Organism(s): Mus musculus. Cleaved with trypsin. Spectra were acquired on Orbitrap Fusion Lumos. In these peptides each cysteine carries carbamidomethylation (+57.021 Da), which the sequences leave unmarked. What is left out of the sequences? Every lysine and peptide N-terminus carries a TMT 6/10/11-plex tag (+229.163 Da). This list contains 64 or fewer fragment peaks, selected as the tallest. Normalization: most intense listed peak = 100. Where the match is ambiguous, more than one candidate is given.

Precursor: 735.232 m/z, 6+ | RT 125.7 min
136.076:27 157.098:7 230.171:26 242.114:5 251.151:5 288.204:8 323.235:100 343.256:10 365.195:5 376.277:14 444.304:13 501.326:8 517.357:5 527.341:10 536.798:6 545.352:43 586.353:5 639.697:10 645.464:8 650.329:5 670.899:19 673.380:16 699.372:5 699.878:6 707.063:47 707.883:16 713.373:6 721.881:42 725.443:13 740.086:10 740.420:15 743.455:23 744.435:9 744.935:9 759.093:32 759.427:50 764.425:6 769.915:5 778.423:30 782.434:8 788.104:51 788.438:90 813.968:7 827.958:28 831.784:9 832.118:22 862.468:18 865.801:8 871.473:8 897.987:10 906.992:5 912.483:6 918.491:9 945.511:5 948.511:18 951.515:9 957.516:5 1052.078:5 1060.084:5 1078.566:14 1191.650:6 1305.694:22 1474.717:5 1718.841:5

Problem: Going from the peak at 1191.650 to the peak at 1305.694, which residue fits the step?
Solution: The peaks are 114.044 apart, matching asparagine (N) with residue mass 114.043.

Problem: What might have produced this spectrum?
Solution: {"LTTPTYGDLNHLVSATMSGVTTCLRFPGQLNADLRK": "firm, 99%"}

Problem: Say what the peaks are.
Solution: 136.076 [imm(Y)] | 157.098 [internal GV] | 230.171 [cleaved tag] | 251.151 [internal HL] | 323.235 [y3++] | 343.256 [b1] | 365.195 [internal LNH] | 376.277 [y1] | 444.304 [b2] | 517.357 [a3] | 527.341 [b3-H2O] | 545.352 [b3] | 586.353 [y13+++] | 639.697 [y14+++] | 645.464 [y3] | 670.899 [y10++] | 673.380 [y15+++] | 707.063 [y16+++] | 713.373 [b11-NH3++] | 721.881 [b11++] | 725.443 [b5-H2O] | 740.086 [y17+++] | 740.420 [y17+++ M+1] | 743.455 [b5] | 744.435 [y11++] | 744.935 [y11++ M+1] | 759.093 [y18+++] | 759.427 [y18+++ M+1] | 769.915 [b12-NH3++] | 778.423 [b12++] | 788.104 [y19+++] | 788.438 [y19+++ M+1] | 813.968 [y12-NH3++] | 827.958 [b13++] | 831.784 [y20+++] | 832.118 [y20+++ M+1] | 862.468 [b14-H2O++] | 871.473 [b14++] | 897.987 [b15-H2O++] | 906.992 [b15++] | 948.511 [b16-H2O++] | 957.516 [b16++] | 1060.084 [y16++] | 1078.566 [b8] | 1191.650 [b9] | 1305.694 [b10]

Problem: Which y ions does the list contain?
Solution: y1, y3, y10, y11, y13, y14, y15, y16, y17, y18, y19 and y20.